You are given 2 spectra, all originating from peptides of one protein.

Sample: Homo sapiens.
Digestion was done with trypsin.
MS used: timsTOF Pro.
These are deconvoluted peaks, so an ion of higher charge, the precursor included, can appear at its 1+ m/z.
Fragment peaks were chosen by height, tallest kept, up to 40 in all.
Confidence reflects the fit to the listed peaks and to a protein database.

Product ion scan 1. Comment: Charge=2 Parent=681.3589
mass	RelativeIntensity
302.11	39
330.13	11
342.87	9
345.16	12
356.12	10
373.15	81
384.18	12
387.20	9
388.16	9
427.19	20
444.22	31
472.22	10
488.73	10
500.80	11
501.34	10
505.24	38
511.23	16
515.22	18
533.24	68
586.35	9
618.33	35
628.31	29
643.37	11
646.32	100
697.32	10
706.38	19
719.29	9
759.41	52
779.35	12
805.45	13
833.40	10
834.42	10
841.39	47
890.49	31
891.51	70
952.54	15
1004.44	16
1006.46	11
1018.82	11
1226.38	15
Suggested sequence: WDAVPGASGYLIL
Est. probability: 99%
Competing matches: none
Fragment annotation: b3 = 373.15, b9 = 841.39, b2 = 302.11, a4 = 444.22, y9 = 890.49, b10 = 1004.44, b4 = 472.22, b7 = 697.32

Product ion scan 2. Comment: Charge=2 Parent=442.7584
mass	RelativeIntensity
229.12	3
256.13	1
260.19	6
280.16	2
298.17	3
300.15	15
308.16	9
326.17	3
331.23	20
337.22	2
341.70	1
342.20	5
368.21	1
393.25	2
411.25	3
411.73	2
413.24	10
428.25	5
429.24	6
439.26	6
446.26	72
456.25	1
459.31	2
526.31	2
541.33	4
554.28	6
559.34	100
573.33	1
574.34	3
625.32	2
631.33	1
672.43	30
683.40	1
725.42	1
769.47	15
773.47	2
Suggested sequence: [Glu->pyro-Glu]-ETLLDAIK
Est. probability: 90%
Competing matches: none
Fragment annotation: y5 = 559.34, y4 = 446.26, y6 = 672.43, y3 = 331.23, internal-LDA = 300.15, internal-LLDA = 413.24, b3-H2O = 308.16, b5 = 554.28, b4 = 439.26, y2 = 260.19, y4-NH3 = 429.24, internal-LLD = 342.20, y4-H2O = 428.25, y5-H2O = 541.33, a3 = 298.17, internal-LD = 229.12, b3 = 326.17, b6 = 625.32, y7 = 773.47

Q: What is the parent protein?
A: Collagen alpha-1(XIV) chain (COL14A1, Q05707).